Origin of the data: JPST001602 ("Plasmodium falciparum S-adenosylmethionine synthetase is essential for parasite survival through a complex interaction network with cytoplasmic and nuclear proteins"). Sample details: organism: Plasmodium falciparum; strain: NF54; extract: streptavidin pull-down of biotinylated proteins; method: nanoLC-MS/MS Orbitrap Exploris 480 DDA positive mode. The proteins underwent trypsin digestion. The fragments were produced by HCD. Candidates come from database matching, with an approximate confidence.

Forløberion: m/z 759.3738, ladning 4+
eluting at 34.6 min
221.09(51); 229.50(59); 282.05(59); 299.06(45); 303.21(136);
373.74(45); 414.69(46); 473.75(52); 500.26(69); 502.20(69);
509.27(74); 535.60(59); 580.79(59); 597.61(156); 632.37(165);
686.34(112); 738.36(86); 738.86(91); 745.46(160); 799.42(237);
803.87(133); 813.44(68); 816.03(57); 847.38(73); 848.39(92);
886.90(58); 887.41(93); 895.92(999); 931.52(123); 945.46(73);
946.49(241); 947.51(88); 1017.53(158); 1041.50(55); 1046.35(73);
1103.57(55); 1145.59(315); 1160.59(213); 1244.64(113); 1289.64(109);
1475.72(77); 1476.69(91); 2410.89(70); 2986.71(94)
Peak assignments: 303.21 [y2 +KR] | 632.37 [y5 +SIE] | 745.46 [y6 +L] | 931.52 [y8 +AD] | 1103.57 [y10 +GD] | 1160.59 [y11 +G] | 580.79 [y11^2] | 1289.64 [y12 +E] | 1475.72 [y14 +GE] | 738.36 [y14^2] | 803.87 [y15^2 +M] | 847.38 [y16^2 +S] | 895.92 [y17^2 +P] | 597.61 [y17^3] | 945.46 [y18^2 +V] | 500.26 [b4] | 686.34 [b6 +GE] | 799.42 [b7 +L] | 946.49 [b8 +F] | 473.75 [b8^2] | 1017.53 [b9 +A] | 509.27 [b9^2] | 1145.59 [b10 +Q] | 1244.64 [b11 +V] | 886.90 [y17-18^2] | 887.41 [y17-17^2] | 502.20 [int. PSMGE] | 738.86 [y14^2+i]
Putative peptide: KEELGELFAQVPSMGEEGGDADLSIEKR, very high
PTMs: none
Calculated monoisotopic mass: 3033.4601 Da
Precursor mass error: +2.0 ppm
Share of listed intensity explained: 80%
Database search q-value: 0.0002
Precursor neutral mass: 3033.466 Da
Order not shown by the fragments: K1-L4, G5-E6, G15-E16, G19-D20, A21-D22, S24-E26, K27-R28